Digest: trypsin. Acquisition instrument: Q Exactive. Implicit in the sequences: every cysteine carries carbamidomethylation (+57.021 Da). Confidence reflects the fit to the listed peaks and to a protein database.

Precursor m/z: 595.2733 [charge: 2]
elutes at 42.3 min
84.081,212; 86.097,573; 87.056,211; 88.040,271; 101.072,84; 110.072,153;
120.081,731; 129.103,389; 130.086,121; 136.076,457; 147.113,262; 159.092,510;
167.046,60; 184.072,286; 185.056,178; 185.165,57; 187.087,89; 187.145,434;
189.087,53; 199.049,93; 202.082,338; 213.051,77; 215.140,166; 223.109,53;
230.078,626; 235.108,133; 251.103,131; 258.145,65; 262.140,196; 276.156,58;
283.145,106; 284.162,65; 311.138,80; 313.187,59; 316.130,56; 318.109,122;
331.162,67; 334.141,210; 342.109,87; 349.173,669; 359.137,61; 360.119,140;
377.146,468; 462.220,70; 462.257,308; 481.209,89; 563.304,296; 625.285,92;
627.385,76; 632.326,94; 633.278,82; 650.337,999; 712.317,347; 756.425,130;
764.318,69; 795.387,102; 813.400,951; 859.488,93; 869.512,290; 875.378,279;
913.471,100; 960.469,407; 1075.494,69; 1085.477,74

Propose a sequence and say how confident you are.
1. NDFYSTISDK 99%

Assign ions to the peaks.
650.337 -> y6 | 813.400 -> y7 | 120.081 -> imm(F) | 349.173 -> y3 | 230.078 -> b2 | 86.097 -> imm(L/I) | 377.146 -> b3 | 136.076 -> imm(Y) | 187.145 -> TI-CO internal | 960.469 -> y8 | 129.103 -> y1-H2O | 202.082 -> a2 | 462.257 -> y4 | 563.304 -> y5 | 88.040 -> imm(D) | 147.113 -> y1 | 84.081 -> imm(K-NH3) | 87.056 -> a1 | 262.140 -> y2 | 215.140 -> TI internal | 360.119 -> b3-NH3 | 251.103 -> YS internal | 130.086 -> y1-NH3 | 283.145 -> FY-CO internal | 795.387 -> y7-H2O | 632.326 -> y6-H2O | 311.138 -> FY internal | 213.051 -> b2-NH3 | 1075.494 -> y9 | 331.162 -> y3-H2O | 359.137 -> b3-H2O | 189.087 -> ST internal | 223.109 -> YS-CO internal
Probable second peptide in the scan: GAWYSYGEEK [z=2] - 276.156 -> y2 | 462.220 -> y4 | 625.285 -> y5 | 712.317 -> y6 | 875.378 -> y7